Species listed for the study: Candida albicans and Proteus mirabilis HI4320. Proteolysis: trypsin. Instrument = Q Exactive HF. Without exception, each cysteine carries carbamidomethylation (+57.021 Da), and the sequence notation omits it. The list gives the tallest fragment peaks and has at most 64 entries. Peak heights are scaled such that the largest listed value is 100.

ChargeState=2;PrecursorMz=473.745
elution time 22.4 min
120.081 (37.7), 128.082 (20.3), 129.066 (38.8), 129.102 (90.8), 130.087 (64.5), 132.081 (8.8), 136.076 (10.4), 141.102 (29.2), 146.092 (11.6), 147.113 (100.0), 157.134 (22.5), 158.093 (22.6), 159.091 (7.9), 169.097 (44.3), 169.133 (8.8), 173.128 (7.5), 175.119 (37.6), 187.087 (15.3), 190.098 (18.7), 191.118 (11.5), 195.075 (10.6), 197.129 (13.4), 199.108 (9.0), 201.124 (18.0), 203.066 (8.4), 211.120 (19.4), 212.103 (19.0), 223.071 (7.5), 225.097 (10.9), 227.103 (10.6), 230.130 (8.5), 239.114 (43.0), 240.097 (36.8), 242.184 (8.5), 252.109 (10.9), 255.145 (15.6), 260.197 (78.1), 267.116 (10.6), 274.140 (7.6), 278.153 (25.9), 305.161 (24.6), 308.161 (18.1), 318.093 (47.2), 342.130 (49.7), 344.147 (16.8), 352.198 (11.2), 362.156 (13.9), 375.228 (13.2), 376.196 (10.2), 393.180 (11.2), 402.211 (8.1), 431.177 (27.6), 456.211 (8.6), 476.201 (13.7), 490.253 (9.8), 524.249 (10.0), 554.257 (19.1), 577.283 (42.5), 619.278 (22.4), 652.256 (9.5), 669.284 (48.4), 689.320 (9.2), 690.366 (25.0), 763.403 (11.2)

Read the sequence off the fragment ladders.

Precursor m/z 473.745, charge 2+, neutral mass 945.475 Da.

y ions in order from the C-terminus, measured from water plus a proton (19.018):
y1 147.113: +128.095 = K
y2 260.197: +113.084 = L/I
y3 375.228: +115.031 = D
y4 490.253: +115.025 = D
y5 577.283: +87.030 = S
y6 690.366: +113.083 = L/I
From the last y ion up to MH+: 256.12 = maybe Q + Q

What the steps support is [256.12]LSDDLK; they leave the rest open. Any L could be I.

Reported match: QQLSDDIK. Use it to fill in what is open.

256.12 Da is QQ, whose residues add up to 256.117.
Its calculated mass is 945.477 Da, and the precursor gives 945.475.

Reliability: almost certain
Interpreted peaks: y1 147.113; y2 260.197; y3 375.228; y4 490.253; y5 577.283; y6 690.366; y1-H2O 129.102; y1-NH3 130.087; y2-H2O 242.184; b2-H2O 239.114; b2-NH3 240.097; b3-H2O 352.198; b5-H2O 554.257; b6-H2O 669.284; internal SDD 318.093; internal DDI 344.147; internal LSDD 431.177
Further peaks fit a co-eluting peptide: SHHNVGGLPEDMK [z=3] - b2 225.097; y2 278.153; b3 362.156; y3 393.180; b4 476.201; y5 619.278